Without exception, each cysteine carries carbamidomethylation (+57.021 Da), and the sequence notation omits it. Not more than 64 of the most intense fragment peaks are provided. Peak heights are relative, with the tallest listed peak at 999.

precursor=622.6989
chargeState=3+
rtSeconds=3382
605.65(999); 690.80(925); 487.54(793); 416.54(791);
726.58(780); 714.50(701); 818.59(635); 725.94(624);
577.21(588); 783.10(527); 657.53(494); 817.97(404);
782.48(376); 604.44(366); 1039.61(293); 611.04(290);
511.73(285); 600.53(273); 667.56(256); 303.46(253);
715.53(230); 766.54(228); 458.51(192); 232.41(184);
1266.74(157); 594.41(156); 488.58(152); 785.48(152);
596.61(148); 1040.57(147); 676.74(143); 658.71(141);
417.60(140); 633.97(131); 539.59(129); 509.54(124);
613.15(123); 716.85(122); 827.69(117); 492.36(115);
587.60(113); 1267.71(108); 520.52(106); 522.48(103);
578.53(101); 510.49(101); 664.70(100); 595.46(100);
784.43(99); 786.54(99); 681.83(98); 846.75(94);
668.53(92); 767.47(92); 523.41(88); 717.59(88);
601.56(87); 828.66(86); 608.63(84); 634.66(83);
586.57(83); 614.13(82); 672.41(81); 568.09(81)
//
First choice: QALLLGAVDTGLGGIAIAGR
Probability correct: 0.99
Formula: C82H144N24O25
Precursor mass error: +0.8 ppm
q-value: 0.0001
Protein: Mg-protoporphyrin IX chelatase (CHLRE_05g242000v5, A8I531)
Order not fixed by the main ion series: Q1-L5, G6-A7, D9-G11
Fragment annotation:
  232.41 y2
  303.46 y3
  416.54 y4
  417.60 y4+i
  487.54 y5
  488.58 y5+i
  520.52 b11(2+)
  522.48 b5-NH3
  539.59 b5
  568.09 b12-H2O(2+)
  577.21 b12(2+)
  578.53 b6-H2O
  596.61 b6 or b13-H2O(2+)
  600.53 y6 or y13(2+)
  605.65 b13(2+)
  633.97 b14(2+)
  657.53 y7
  658.71 y7+i
  664.70 y15(2+)
  667.56 b7
  668.53 b7+i
  690.80 b15(2+)
  714.50 y8
  715.53 y8+i
  725.94 b16(2+)
  766.54 b8
  767.47 b8+i
  782.48 b17(2+)
  817.97 b18(2+)
  827.69 y9
  846.75 b19(2+)
  1039.61 b11
  1040.57 b11+i
  1266.74 b14
  1267.71 b14+i

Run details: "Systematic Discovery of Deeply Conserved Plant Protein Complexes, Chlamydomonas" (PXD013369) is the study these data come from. Species of origin: Chlamydomonas reinhardtii. Experimental condition: run type: fraction series; material: whole cells; fraction: 50. The protease used was trypsin. The peptide ions were fragmented by CID. Fragment masses are of low resolution, good to about 0.5 m/z.